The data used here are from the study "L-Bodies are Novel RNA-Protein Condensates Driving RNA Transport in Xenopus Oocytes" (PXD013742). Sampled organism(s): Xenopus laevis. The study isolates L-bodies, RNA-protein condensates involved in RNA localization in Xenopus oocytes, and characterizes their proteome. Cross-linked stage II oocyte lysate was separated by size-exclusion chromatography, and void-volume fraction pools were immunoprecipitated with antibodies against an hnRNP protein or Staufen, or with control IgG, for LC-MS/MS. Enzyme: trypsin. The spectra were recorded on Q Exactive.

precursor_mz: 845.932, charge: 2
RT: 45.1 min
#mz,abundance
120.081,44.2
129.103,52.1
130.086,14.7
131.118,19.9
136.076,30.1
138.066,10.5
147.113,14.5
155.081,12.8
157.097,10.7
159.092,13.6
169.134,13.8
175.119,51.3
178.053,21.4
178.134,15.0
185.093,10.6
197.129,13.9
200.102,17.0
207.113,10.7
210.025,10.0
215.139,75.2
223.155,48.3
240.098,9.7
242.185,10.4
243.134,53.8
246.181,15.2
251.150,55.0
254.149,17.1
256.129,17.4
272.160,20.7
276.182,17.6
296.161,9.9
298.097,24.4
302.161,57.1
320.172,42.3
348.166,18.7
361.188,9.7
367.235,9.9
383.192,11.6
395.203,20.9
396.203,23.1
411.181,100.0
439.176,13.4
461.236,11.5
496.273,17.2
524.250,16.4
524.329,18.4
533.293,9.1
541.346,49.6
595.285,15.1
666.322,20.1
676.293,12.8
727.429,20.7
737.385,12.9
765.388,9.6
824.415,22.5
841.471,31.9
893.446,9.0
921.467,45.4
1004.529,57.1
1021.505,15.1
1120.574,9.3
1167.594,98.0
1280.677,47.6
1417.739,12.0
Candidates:
* LC[Carbamidomethyl]HLYYNWPGVIR (prob. 0.99)
Mods: carbamidomethylation on C2 | Elemental formula: C80H115N21O18S | Bond coverage: 8 of 12 | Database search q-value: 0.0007 | Measured neutral mass: 1689.849 Da
Matched peaks: 136.076 immonium Y, 159.092 immonium W, 175.119 y1+, 254.149 int. PGV, 367.235 int. PGVI, 411.181 b3+, 541.346 y5+, 727.429 y6+, 841.471 y7+, 1004.529 y8+, 1167.594 y9+, 1280.677 y10+, 1417.739 y11+